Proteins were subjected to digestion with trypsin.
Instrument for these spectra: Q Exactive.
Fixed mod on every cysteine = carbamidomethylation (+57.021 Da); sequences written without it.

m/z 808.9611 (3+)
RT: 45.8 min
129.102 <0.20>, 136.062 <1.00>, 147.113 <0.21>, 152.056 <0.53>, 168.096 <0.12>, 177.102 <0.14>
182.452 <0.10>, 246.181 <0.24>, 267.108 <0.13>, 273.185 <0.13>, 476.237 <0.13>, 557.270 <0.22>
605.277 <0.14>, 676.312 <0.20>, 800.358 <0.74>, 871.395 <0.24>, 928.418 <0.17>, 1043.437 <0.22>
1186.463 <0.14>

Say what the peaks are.
129.102 = y1-H2O, 147.113 = y1, 246.181 = y2, 476.237 = y4, 557.270 = b5, 605.277 = y5, 676.312 = y6, 800.358 = b7, 871.395 = b8, 928.418 = b9, 1043.437 = b10

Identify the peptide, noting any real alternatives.
EREAANEAGDS(ph)S(ph)QDEAEDDVK
Match confidence: 99%

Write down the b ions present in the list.
b5, b7, b8, b9 and b10.

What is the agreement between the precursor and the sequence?
Using the theoretical m/z of 808.9619, one obtains an error of -1.0 ppm.

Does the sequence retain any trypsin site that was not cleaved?
The chain stayed uncut after R2, which makes 1.

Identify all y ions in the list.
y1, y2, y4, y5 and y6.